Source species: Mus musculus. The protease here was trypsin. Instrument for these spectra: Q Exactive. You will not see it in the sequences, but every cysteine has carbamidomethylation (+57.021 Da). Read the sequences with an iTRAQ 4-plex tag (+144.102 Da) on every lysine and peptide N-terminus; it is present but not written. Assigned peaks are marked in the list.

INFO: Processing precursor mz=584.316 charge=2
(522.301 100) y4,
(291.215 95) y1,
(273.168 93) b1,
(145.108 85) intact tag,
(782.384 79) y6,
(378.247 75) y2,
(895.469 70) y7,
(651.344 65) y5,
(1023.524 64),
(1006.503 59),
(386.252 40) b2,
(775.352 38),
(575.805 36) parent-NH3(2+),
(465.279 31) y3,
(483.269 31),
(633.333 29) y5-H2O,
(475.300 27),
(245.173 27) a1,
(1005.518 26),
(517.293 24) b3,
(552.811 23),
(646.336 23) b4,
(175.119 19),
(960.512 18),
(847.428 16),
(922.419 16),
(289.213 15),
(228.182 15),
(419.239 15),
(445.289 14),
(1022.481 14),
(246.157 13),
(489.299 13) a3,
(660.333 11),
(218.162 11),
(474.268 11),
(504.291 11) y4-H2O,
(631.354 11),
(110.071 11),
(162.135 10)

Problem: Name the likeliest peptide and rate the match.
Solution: QLMEGSSK
Reliability: firm, 99%

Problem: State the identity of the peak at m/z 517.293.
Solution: The peak at m/z 517.293 belongs to b3, i.e. the first 3 residues (QLM), charge 1+.

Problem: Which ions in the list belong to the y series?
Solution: y1, y2, y3, y4, y5, y6 and y7.